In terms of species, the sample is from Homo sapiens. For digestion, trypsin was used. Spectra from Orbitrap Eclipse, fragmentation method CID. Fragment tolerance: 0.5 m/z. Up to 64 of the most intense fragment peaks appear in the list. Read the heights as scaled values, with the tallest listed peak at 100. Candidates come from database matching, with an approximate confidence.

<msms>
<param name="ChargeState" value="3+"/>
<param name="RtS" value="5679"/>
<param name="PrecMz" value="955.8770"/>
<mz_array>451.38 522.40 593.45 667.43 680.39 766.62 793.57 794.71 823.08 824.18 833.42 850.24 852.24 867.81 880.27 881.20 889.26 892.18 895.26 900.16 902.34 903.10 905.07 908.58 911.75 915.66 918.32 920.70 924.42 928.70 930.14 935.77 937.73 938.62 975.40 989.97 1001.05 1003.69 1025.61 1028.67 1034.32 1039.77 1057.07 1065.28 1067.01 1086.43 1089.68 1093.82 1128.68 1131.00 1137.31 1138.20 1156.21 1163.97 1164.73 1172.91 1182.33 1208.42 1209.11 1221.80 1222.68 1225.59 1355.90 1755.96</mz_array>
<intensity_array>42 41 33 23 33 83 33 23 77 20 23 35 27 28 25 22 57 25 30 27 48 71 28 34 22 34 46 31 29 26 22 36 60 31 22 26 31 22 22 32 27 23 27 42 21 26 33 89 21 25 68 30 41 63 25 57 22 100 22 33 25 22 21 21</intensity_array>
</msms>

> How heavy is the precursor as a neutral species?
2864.609 Da, found by subtracting 1.00728 from the m/z and multiplying the difference by 3.

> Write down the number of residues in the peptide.
The peptide has 24 residues.

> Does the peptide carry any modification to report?
Yes, this peptide carries a TMTpro tag on the N-terminus and a TMTpro tag on K24.

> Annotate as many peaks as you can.
451.38 y_1, 522.40 y_2, 593.45 y_3, 667.43 b_10++, 680.39 y_4, 766.62 b_12++, 793.57 y_5, 823.08 b_13++, 880.27 b_15++, 908.58 b_16++, 937.73 y_7, 938.62 y_7 13C, 1093.82 b_20++, 1137.31 b_21++, 1164.73 y_10, 1172.91 b_22++, 1208.42 b_23++, 1221.80 y_11, 1222.68 y_11 13C

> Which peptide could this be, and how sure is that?
[TMTpro]-ASIAGHMFDVVVIGGGISGLSAAK[TMTpro] (confidence 99%)

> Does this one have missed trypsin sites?
None were missed.

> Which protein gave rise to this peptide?
Amine oxidase [flavin-containing] A (MAOA, P21397), residues 7 to 30.

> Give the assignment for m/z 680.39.
m/z: 680.39 | Ion: y_4 | Description: the last 4 residues (SAAK), charge 1+